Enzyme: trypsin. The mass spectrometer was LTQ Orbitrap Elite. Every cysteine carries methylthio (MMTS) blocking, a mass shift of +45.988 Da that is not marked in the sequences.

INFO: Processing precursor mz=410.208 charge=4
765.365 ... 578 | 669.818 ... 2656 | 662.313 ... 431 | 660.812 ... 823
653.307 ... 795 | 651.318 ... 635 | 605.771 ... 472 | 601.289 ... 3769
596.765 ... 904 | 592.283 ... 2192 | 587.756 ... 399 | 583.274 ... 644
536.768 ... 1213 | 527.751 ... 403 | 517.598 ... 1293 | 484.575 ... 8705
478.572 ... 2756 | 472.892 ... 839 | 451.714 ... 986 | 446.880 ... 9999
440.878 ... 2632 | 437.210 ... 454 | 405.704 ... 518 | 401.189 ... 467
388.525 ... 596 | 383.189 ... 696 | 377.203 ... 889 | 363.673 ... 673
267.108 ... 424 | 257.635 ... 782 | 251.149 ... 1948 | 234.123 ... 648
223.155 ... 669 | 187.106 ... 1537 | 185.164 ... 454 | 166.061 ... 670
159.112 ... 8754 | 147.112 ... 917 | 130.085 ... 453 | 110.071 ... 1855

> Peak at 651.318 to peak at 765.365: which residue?
The two peaks differ by 114.047; this matches asparagine (N), residue mass 114.043.

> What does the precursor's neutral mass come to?
It comes to 1636.803 Da, via (m/z − 1.00728) × 4.

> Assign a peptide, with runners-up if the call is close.
SVLHEGLHNHHTEK
How sure: 99%

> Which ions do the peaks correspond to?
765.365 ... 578 [y(6)] | 669.818 ... 2656 [y(11)²⁺] | 662.313 ... 431 [?] | 660.812 ... 823 [y(11)-H2O²⁺]
653.307 ... 795 [?] | 651.318 ... 635 [y(5)] | 605.771 ... 472 [?] | 601.289 ... 3769 [y(10)²⁺]
596.765 ... 904 [?] | 592.283 ... 2192 [y(10)-H2O²⁺] | 587.756 ... 399 [?] | 583.274 ... 644 [?]
536.768 ... 1213 [y(9)²⁺] | 527.751 ... 403 [?] | 517.598 ... 1293 [y(13)³⁺] | 484.575 ... 8705 [y(12)³⁺]
478.572 ... 2756 [?] | 472.892 ... 839 [?] | 451.714 ... 986 [y(7)²⁺] | 446.880 ... 9999 [y(11)³⁺]
440.878 ... 2632 [?] | 437.210 ... 454 [?] | 405.704 ... 518 [prec-H2O⁴⁺] | 401.189 ... 467 [y(10)³⁺]
388.525 ... 596 [?] | 383.189 ... 696 [y(6)²⁺] | 377.203 ... 889 [y(3)] | 363.673 ... 673 [?]
267.108 ... 424 [internal HE] | 257.635 ... 782 [y(4)²⁺] | 251.149 ... 1948 [internal LH] | 234.123 ... 648 [?]
223.155 ... 669 [internal LH-CO] | 187.106 ... 1537 [b(2)] | 185.164 ... 454 [?] | 166.061 ... 670 [?]
159.112 ... 8754 [a(2)] | 147.112 ... 917 [y(1)] | 130.085 ... 453 [y(1)-NH3] | 110.071 ... 1855 [imm(H)]

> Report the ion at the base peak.
m/z 446.880 corresponds to y(11)³⁺, i.e. the last 11 residues (HEGLHNHHTEK), charge 3+.

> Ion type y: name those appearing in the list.
y1, y3, y4, y5, y6, y7, y9, y10, y11, y12 and y13.